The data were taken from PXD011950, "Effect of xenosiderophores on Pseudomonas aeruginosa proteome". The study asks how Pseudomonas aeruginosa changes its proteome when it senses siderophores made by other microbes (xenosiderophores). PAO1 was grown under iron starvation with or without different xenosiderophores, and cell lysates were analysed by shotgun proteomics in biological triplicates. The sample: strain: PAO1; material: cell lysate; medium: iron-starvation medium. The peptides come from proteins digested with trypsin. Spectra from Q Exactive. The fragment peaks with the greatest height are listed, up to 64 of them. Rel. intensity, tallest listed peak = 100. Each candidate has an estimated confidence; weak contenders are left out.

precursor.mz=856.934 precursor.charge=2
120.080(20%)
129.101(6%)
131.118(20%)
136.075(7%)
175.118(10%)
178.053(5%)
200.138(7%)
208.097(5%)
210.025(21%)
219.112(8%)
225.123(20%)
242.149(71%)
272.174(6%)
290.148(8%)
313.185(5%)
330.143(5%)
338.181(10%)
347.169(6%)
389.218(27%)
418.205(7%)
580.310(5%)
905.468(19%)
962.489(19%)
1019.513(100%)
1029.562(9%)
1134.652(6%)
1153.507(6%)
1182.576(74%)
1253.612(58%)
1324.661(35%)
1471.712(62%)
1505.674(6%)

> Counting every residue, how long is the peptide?
A total of 15 residues.

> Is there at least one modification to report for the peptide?
Nope.

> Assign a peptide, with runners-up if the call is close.
#1 IQFAAYGGPEVLEYR, probability 99%

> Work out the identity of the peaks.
{"120.080": "Imm-F", "136.075": "Imm-Y", "175.118": "y1", "219.112": "internal-FA", "225.123": "b2-NH3", "242.149": "b2", "290.148": "internal-FAA", "338.181": "y2", "347.169": "internal-QFA", "389.218": "b3", "418.205": "internal-QFAA", "580.310": "y4", "962.489": "y8", "1019.513": "y9", "1182.576": "y10", "1253.612": "y11", "1324.661": "y12", "1471.712": "y13"}

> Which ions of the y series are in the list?
y1, y2, y4, y8, y9, y10, y11, y12 and y13.